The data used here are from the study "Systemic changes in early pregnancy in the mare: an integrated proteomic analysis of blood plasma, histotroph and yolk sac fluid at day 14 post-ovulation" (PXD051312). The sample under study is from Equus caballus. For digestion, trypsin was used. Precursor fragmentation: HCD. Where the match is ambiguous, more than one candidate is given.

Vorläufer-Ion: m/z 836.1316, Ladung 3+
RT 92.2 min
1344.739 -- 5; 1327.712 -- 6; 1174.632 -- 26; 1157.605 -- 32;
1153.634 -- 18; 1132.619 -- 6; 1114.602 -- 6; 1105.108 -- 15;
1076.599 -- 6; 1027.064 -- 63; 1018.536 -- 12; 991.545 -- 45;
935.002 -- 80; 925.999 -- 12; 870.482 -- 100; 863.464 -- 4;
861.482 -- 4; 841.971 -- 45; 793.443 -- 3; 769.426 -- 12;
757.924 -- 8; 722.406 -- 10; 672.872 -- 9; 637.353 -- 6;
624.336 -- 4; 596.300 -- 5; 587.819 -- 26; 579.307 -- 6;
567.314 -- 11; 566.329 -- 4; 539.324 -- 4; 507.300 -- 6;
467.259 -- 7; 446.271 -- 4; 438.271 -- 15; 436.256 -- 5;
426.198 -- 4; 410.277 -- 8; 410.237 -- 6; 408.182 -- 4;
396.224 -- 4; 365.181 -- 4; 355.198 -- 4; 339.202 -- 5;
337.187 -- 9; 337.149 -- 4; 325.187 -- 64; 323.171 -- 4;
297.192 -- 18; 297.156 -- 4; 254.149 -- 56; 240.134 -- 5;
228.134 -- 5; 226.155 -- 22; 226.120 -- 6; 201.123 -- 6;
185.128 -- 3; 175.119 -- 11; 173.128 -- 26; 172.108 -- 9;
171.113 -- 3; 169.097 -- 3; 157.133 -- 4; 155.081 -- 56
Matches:
#1 SLPGVAIEGPAAVAVPGPAYSRALSR (high)
Mods: none
Elemental formula: C112H184N32O33
Bond coverage: 16 of 25
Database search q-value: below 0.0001
Protein match: Heat shock protein beta-1 (HSPB1, A0A3Q2GTN6)
Residues: 58-83
Species: Equus caballus
Measured neutral mass: 2505.373 Da
Order taken from the database: S1-L2, P16-R22, A23-S25
Fragment ions:
m/z 155.081: internal PG
m/z 157.133: internal AI-CO
m/z 169.097: internal PA
m/z 171.113: internal VA
m/z 173.128: a2
m/z 175.119: y1
m/z 185.128: internal AI
m/z 201.123: b2
m/z 226.120: internal GPA
m/z 228.134: internal GVA
m/z 240.134: internal PAA
m/z 254.149: internal PGV
m/z 297.156: internal GPAA
m/z 323.171: internal PGPA
m/z 325.187: internal PGVA
m/z 337.187: b4-H2O
m/z 339.202: internal PAAV
m/z 355.198: b4
m/z 410.237: internal PAAVA
m/z 436.256: b5-H2O
m/z 438.271: internal PGVAI
m/z 446.271: y4
m/z 567.314: internal PGVAIE
m/z 579.307: y11-NH3²⁺
m/z 587.819: y11²⁺
m/z 637.353: y12²⁺
m/z 672.872: y13²⁺
m/z 722.406: y14²⁺
m/z 757.924: y15²⁺
m/z 769.426: y24³⁺
m/z 793.443: y16²⁺
m/z 841.971: y17²⁺
m/z 861.482: y18-H2O²⁺
m/z 870.482: y18²⁺
m/z 925.999: y19-H2O²⁺
m/z 935.002: y19²⁺
m/z 991.545: y20²⁺
m/z 1027.064: y21²⁺
m/z 1076.599: y22²⁺
m/z 1105.108: y23²⁺
m/z 1114.602: b24-NH3²⁺
m/z 1153.634: y24²⁺
m/z 1157.605: y11-NH3
m/z 1174.632: y11
m/z 1327.712: y13-NH3
m/z 1344.739: y13